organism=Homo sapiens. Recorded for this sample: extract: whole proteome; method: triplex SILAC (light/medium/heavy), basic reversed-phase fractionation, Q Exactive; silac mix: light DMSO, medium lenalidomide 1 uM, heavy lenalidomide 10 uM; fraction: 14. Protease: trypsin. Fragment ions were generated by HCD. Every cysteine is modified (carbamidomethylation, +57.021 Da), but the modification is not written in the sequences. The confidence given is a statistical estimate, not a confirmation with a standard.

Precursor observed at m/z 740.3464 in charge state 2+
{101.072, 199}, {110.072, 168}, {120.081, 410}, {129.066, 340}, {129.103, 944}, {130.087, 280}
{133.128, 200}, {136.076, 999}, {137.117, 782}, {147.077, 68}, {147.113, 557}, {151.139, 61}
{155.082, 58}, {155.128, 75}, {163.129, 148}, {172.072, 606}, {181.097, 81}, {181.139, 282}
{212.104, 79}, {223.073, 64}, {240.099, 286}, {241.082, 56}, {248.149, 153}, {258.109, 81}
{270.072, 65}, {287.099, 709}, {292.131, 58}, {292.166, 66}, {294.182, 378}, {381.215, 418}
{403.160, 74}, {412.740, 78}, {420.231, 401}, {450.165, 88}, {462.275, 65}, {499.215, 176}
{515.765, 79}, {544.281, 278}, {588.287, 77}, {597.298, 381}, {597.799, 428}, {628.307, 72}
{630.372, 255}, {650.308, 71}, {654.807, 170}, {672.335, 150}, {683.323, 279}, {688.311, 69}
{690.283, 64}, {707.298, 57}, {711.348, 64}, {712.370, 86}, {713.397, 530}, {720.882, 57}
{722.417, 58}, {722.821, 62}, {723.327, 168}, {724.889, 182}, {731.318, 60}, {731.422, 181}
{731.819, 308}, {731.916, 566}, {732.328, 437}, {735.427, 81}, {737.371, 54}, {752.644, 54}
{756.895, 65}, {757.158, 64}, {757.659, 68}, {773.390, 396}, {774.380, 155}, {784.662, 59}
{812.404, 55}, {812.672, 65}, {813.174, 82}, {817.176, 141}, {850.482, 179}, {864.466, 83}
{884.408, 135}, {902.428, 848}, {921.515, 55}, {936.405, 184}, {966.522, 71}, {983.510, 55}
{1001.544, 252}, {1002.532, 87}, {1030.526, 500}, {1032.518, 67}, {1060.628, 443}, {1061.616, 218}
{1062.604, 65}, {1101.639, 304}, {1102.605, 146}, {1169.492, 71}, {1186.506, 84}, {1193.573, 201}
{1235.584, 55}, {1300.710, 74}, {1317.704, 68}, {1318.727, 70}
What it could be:
1. NGDYKETQYSFK 99%
Monoisotopic mass: 1478.6678 Da
Explained intensity: 48%
Protein: Kinesin-like protein KIF23 (KIF23, Q02241)
Precursor neutral mass: 1478.678 Da
Order not shown by the fragments: none
Labelled peaks: imm Y 136.076; y(1)-H2O 129.103; y(7) 902.428; b(3) 287.099; b(2) 172.072; y(1) 147.113; y(8) 1030.526; y(9)^2 M+1 597.799; y(3) 381.215; imm F 120.081; y(6) 773.390; y(9)^2 597.298; y(2) 294.182; y(1)-NH3 130.087; y(11)^2 683.323; y(4) 544.281; imm Q 101.072; b(8) 936.405; y(10)^2 654.807; y(5) 672.335; y(7)-H2O 884.408; b(4) 450.165; b(10) 1186.506; y(8)^2 515.765; y(9)-H2O^2 588.287; int(YK) 292.166; b(3)-NH3 270.072; b(6)-NH3 690.283; int(QY) 292.131; b(6) 707.298